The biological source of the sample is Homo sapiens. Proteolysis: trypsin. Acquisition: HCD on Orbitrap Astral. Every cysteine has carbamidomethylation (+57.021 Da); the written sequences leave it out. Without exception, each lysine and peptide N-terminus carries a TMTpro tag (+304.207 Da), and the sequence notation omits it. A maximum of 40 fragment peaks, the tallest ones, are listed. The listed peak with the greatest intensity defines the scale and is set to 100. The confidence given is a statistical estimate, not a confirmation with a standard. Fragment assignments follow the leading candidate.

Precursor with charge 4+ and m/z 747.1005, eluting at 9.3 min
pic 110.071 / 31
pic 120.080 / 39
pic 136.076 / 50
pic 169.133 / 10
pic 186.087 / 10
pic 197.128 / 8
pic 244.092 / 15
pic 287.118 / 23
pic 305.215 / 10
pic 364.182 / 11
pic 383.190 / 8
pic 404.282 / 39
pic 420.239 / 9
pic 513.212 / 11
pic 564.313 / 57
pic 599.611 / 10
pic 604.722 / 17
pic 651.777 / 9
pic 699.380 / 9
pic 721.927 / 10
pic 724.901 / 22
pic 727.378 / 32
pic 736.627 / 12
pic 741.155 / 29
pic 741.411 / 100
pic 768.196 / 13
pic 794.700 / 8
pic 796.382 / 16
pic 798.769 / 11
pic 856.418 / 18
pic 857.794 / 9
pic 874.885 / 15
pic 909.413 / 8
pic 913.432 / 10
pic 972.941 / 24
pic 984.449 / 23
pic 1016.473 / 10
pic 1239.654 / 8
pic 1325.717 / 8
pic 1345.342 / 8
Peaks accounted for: y(2) +HM = 287.118; y(4) +PE = 513.212; y(10)++ = 651.777; y(14)++ = 874.885; y(16)++ +PV = 972.941; b(1) +V = 404.282; b(2) +C = 564.313; b(3) +Y = 727.378; b(4) +E = 856.418; b(5) +G = 913.432; a(3) = 699.380; PV-CO internal = 169.133; GQ internal = 186.087; PV internal = 197.128; PVGE internal = 383.190; imm(H) = 110.071; imm(F) = 120.080; imm(Y) = 136.076; whole tag = 305.215
Potential peptides: {"VCYEGQPVGEFIHCLQNHPEHM": 0.90}
Mods: only the fixed ones
Matched intensity: 54%
Cleavages seen: 10 of 21
Protein match: Glycerol-3-phosphate dehydrogenase [NAD(+)], cytoplasmic (GPD1, P21695)
Protein positions: 328-349